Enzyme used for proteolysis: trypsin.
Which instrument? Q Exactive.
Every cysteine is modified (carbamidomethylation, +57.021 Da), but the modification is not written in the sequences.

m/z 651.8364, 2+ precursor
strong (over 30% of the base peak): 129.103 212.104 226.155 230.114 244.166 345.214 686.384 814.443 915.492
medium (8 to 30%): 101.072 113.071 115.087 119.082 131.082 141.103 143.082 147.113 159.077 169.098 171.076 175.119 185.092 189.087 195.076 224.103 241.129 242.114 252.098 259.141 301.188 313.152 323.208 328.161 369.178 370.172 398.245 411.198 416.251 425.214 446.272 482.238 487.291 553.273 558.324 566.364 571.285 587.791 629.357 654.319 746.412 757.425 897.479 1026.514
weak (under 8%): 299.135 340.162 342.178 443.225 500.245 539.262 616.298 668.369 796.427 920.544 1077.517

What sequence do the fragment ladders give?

Taking the precursor at m/z 651.8364 with its charge of 2+, we get a neutral mass of 1301.658 Da.

y series from the C-terminal end, starting value H2O + H+ (19.018):
y1 147.113: +128.095 = K
y2 244.166: +97.053 = P
y3 345.214: +101.048 = T
y4 416.251: +71.037 = A
y5 487.291: +71.040 = A
y6 558.324: +71.033 = A
y7 629.357: +71.033 = A
y8 686.384: +57.027 = G
y9 757.425: +71.041 = A
y10 814.443: +57.018 = G
y11 915.492: +101.049 = T
Gap from the last y ion to MH+: 387.17 = unidentified residues

What the steps support is (387.17 Da)TGAGAAAATPK; they leave the rest open.

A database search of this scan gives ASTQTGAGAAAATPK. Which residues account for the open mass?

Gap 387.17 -> ASTQ (387.175)
The whole peptide comes to 1301.658 Da, against 1301.658 measured.

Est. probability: 0.99
Peak identities:
imm Q	101.072
int. AA-CO	115.087
y1-H2O	129.103
a2	131.082
int. AA	143.082
y1	147.113
b2	159.077
int. ST-H2O	171.076
int. ST	189.087
int. TQ-H2O	212.104
y2-H2O	226.155
int. TQ	230.114
b3-H2O	242.114
y2	244.166
y3	345.214
b4-H2O	370.172
y4-H2O	398.245
y4	416.251
y5	487.291
y6	558.324
y7	629.357
y8-H2O	668.369
y8	686.384
y9	757.425
y10-H2O	796.427
y10	814.443
y11-H2O	897.479
y11	915.492
y12-NH3	1026.514